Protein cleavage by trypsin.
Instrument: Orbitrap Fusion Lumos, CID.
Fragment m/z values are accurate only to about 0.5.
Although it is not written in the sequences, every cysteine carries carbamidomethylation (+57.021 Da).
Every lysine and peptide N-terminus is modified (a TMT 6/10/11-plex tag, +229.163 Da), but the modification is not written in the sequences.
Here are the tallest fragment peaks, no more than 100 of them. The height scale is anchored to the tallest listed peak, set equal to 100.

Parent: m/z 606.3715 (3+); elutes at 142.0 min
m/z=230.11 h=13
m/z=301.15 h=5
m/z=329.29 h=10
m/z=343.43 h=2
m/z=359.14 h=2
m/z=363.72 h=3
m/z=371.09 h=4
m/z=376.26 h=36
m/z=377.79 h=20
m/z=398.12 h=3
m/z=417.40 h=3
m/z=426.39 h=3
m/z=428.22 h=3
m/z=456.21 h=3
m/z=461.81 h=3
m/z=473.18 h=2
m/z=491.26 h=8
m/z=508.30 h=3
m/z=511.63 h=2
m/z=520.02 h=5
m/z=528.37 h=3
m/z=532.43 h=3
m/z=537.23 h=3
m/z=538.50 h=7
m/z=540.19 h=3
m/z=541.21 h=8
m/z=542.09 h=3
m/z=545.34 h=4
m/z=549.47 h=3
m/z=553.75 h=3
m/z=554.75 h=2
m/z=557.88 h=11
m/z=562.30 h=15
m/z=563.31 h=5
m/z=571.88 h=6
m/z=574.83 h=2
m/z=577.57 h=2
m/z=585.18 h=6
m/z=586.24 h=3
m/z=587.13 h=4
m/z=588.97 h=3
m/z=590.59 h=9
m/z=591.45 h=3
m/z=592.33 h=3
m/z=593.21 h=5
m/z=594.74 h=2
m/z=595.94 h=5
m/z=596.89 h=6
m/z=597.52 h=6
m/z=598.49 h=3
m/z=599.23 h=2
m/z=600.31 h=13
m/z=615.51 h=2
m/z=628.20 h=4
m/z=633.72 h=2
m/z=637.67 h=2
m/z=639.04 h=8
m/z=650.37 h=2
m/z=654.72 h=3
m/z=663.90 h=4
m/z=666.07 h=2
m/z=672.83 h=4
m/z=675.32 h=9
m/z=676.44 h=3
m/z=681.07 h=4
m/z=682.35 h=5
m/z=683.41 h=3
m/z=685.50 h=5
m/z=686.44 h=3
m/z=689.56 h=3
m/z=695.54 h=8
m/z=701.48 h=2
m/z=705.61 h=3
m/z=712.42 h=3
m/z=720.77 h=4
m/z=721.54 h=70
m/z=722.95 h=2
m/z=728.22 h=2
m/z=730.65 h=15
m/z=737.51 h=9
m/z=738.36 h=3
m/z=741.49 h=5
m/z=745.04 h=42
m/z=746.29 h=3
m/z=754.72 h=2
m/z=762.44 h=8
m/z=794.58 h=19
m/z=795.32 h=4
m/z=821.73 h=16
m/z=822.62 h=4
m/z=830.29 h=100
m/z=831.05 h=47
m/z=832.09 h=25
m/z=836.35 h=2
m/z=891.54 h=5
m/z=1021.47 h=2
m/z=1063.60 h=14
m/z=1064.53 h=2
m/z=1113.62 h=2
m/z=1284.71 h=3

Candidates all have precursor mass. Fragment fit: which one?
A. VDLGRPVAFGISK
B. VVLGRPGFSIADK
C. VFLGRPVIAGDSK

B, i.e. VVLGRPGFSIADK. How many b and y ions does each candidate match? 7 for A, 22 for B and 8 for C.

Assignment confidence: very high, 99%
Fragment matches:
m/z 329.29: b1
m/z 376.26: y1
m/z 377.79: b5^2
m/z 428.22: b2
m/z 491.26: y2
m/z 532.43: y8^2
m/z 562.30: y3
m/z 563.31: y3 iso1
m/z 600.31: prec-18^3
m/z 663.90: b11^2
m/z 675.32: y4
m/z 676.44: y4 iso1
m/z 695.54: y11^2
m/z 721.54: b12^2
m/z 737.51: b5-17
m/z 738.36: b5-17 iso1
m/z 745.04: y12^2
m/z 762.44: y5
m/z 1063.60: y8
m/z 1064.53: y8 iso1